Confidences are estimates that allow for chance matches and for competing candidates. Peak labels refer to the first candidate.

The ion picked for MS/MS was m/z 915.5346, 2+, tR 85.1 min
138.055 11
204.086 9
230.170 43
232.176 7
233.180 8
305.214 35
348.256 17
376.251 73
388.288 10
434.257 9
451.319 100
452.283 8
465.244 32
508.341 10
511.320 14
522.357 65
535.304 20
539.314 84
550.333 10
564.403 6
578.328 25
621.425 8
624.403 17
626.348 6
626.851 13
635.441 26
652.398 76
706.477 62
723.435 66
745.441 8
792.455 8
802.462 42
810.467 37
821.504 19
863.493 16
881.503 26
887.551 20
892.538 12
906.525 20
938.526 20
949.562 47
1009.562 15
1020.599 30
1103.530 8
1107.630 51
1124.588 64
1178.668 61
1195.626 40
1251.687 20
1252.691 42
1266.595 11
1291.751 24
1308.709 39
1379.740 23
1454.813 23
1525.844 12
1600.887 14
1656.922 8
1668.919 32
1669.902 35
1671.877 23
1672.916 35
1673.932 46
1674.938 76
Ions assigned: [(451.32, "y1"), (522.36, "y2"), (635.44, "y3"), (706.48, "y4"), (821.50, "y5"), (892.54, "y6"), (949.56, "y7"), (1020.60, "y8"), (1107.63, "y9"), (1178.67, "y10"), (1291.75, "y11"), (1454.81, "y12"), (376.25, "b1"), (539.31, "b2"), (652.40, "b3"), (723.44, "b4"), (810.47, "b5"), (881.50, "b6"), (938.53, "b7"), (1009.56, "b8"), (1124.59, "b9"), (1195.63, "b10"), (1308.71, "b11"), (1379.74, "b12"), (792.46, "b5-H2O"), (863.49, "b6-H2O"), (348.26, "a1"), (511.32, "a2"), (624.40, "a3"), (906.53, "precursor-H2O++"), (305.21, "whole tag")]
Top hit: [+304.2071]-AYIASAGADALAK[+304.2071]
Posterior probability: 0.99
Other candidates: nothing close
PTMs: a TMTpro tag on the N-terminus and a TMTpro tag on K13 | Elemental formula: C70[13C]14H138N16[15N]4O24 | Monoisotopic mass: 1829.0544 Da | Bonds covered: 12 of 12 | Stretches of unproven order: none

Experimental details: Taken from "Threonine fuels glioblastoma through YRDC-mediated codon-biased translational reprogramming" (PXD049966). Taxon: Homo sapiens. Experimental condition: strain: GSC456; material: glioblastoma stem cells; health: glioblastoma; fraction: 04. Proteins were subjected to digestion with trypsin. Acquisition details: instrument Orbitrap Fusion Lumos, fragmentation HCD.